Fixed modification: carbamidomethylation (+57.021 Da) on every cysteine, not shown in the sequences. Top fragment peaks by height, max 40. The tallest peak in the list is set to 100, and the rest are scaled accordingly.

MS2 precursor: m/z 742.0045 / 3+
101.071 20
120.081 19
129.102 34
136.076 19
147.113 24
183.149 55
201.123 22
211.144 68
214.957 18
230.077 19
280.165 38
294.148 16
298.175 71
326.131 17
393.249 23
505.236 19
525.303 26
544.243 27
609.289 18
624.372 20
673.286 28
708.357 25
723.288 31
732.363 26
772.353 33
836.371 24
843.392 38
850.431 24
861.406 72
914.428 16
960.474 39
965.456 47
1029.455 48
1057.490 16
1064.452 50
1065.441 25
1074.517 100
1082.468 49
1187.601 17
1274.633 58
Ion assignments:
147.113	y1 +K
544.243	y4 +SFM(diox)
673.286	y5 +E
772.353	y6 +V
843.392	y7 +A
914.428	y8 +A
1029.455	y9 +D
1082.468	b10
129.102	y1-H2O
723.288	b7-NH3
836.371	b8-NH3
1064.452	b10-H2O
1065.441	b10-NH3
101.071	a1
120.081	F immonium
Ranked matches:
- QGQAHM(ox)ALNDIDAAVESFM(diox)K	less likely, 35%
Neutral mass: 2222.992 Da

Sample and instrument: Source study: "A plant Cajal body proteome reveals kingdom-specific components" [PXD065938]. This sample is of Nicotiana benthamiana origin. Experimental condition: material: leaf; extract: streptavidin-enriched biotinylated proteins; treatment: biotin labelling; method: Q Exactive HF, top7; pooled peak list. The peptides come from proteins digested with trypsin. Peaks come from MaxQuant's processed lists, in which most multiply charged fragments are given as 1+.